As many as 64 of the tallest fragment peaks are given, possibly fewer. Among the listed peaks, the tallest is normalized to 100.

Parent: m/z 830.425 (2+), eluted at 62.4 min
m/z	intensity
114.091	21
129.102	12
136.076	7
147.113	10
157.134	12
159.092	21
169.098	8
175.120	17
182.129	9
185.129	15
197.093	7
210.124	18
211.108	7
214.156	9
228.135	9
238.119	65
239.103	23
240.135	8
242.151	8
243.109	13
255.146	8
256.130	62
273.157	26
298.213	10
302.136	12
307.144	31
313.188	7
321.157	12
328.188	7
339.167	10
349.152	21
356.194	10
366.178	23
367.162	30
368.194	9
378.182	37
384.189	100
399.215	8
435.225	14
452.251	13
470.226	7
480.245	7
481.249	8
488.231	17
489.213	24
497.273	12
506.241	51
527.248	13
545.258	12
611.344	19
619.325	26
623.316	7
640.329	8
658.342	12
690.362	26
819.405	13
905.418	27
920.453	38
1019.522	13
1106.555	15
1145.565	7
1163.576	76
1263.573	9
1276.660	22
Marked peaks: 114.091: a1, 129.102: y1-H2O, 147.113: y1, 157.134: int. AI-CO, 185.129: int. AI, 214.156: int. QI-CO, 228.135: a2, 238.119: b2-H2O, 239.103: b2-NH3, 242.151: int. QI, 243.109: int. NQ, 256.130: b2, 302.136: int. TEA, 307.144: y2, 313.188: int. AIQ, 356.194: a3, 366.178: b3-H2O, 367.162: b3-NH3, 378.182: y3, 384.189: b3, 480.245: b4-NH3, 488.231: y4-H2O, 489.213: y4-NH3, 497.273: b4, 506.241: y4, 619.325: y5, 623.316: b6-H2O, 690.362: y6, 819.405: y7, 920.453: y8, 1019.522: y9, 1106.555: y10, 1145.565: y11-H2O, 1163.576: y11, 1276.660: y12
Interpretation: (+42.01)-VNQIGSVTEAIQAC(+57.02)K (firm)
PTMs: acetylation on the N-terminus and carbamidomethylation on C14
Chemical formula: C69H118N20O25S
Calculated monoisotopic mass: 1658.8298 Da
From protein: Gamma-enolase (ENO2, P09104)
Protein positions: 344-358
Organism: Homo sapiens
Observed mass: 1658.835 Da

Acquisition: The specimen is from Homo sapiens. Experimental condition: clinical group: histologically normal; time: adult; material: spinal cord; extract: SDS-PAGE gel protein fractionation; method: gel fractionation, LTQ Orbitrap Elite; fraction: 14. Proteolysis: trypsin. Note that fragmentation was by HCD.